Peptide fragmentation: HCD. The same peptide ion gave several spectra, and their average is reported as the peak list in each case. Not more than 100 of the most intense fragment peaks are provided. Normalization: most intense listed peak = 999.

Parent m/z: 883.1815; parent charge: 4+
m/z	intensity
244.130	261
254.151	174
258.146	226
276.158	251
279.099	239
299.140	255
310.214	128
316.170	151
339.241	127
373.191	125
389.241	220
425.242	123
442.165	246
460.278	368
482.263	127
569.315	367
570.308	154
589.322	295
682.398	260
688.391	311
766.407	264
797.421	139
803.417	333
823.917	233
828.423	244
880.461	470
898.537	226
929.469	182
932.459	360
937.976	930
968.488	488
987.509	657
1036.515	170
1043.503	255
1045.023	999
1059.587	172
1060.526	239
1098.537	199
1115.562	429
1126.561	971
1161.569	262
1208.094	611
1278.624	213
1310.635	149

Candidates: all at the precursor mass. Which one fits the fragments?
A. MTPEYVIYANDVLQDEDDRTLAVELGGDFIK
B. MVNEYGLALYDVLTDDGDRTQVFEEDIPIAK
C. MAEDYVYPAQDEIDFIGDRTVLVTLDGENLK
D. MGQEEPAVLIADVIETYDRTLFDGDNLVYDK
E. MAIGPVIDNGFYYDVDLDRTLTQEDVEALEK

Pick E, MAIGPVIDNGFYYDVDLDRTLTQEDVEALEK. In terms of matched b and y ions, the counts are 0 for A, 0 for B, 1 for C, 0 for D and 25 for E.

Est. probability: 0.99
Fragment matches:
276.16: y2+
389.24: y3+
460.28: y4+
589.32: y5+
688.39: y6+
803.42: y7+
932.46: y8+
1060.53: y9+
1161.57: y10+
766.41: y13++
823.92: y14++
880.46: y15++
937.98: y16++
987.51: y17++
1045.02: y18++
1126.56: y19++
1208.09: y20++
316.17: b3+
373.19: b4+
569.32: b6+
682.40: b7+
797.42: b8+
968.49: b10+
1115.56: b11+
1278.62: b12+
258.15: y2-H2O+
1043.50: y9-NH3+
929.47: y16-NH3++
1036.52: y18-NH3++
1098.54: b11-NH3+
254.15: internal GPV
279.10: internal YD
310.21: internal PVI
425.24: internal PVID
442.17: internal YYD
570.31: b6+ iso1